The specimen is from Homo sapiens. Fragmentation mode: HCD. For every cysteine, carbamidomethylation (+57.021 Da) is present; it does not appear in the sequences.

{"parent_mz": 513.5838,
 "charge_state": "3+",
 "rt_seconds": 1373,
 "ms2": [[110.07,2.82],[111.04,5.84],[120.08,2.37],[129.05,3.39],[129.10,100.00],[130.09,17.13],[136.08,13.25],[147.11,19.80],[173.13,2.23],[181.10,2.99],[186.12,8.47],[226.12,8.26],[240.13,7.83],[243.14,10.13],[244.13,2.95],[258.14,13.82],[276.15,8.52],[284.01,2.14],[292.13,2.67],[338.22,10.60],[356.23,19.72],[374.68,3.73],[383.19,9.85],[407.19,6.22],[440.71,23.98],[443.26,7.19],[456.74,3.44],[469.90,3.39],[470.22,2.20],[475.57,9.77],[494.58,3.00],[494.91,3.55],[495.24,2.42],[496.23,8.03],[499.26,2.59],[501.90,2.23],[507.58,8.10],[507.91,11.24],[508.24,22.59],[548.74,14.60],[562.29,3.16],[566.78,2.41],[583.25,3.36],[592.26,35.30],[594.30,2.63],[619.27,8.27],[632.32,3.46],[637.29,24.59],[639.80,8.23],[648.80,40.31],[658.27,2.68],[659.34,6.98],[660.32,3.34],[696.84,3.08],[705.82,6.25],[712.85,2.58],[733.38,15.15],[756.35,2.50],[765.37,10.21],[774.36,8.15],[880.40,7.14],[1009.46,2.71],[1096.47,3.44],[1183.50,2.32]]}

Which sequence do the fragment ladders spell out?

The precursor at m/z 513.5838, charge 3+, has a neutral mass of 1537.730 Da.

The y ions, taken from the C-terminus, build up from water plus a proton (19.018):
y1 147.11: +128.09 = K
y2 276.15: +129.04 = E
y3 407.19: +131.04 = M
y4 508.24: +101.05 = T
y5 637.29: +129.05 = E
y6 765.37: +128.08 = K
y7 880.40: +115.03 = D
y8 1009.46: +129.06 = E
y9 1096.47: +87.01 = S
Subtracting the last y ion from MH+: 442.27 = a stretch of undetermined residues

b series from the N-terminal end, starting value H+ (1.007):
b ion 243.14: +242.13 = possibly E + L/I, or K + N
b ion 356.23: +113.09 = L/I
b ion 443.26: +87.03 = S
b ion 659.34: +216.08 = possibly D + T, or E + S
b ion 774.36: +115.02 = D

Partial sequence: [242.13 Da]LSSEDKETMEK. Any L could be I.

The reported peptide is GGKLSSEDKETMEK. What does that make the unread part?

242.13 Da is GGK, whose residues add up to 242.138.
The peptide's calculated mass is 1537.729 Da.

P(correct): 99%
Peak identities: 147.11 is y1 +K | 276.15 is y2 +E | 407.19 is y3 +M | 508.24 is y4 +T | 637.29 is y5 +E | 765.37 is y6 +K | 383.19 is y6^2 | 880.40 is y7 +D | 440.71 is y7^2 | 1009.46 is y8 +E | 1096.47 is y9 +S | 548.74 is y9^2 | 592.26 is y10^2 +S | 648.80 is y11^2 +L | 712.85 is y12^2 +K | 475.57 is y12^3 | 494.58 is y13^3 +G | 243.14 is b3 +GGK | 356.23 is b4 +L | 443.26 is b5 +S | 659.34 is b7 +SE | 774.36 is b8 +D | 566.78 is b11^2 +KET | 129.10 is y1-18 | 130.09 is y1-17 | 258.14 is y2-18 | 619.27 is y5-18 | 374.68 is y6-17^2 | 496.23 is y8-18^2 | 583.25 is y10-18^2 | 639.80 is y11-18^2 | 226.12 is b3-17 | 338.22 is b4-18 | 756.35 is b8-18 | 507.58 is precursor-18^3 | 507.91 is precursor-17^3 | 186.12 is int(GK) | 244.13 is int(DK) | 494.91 is y13^3 iso1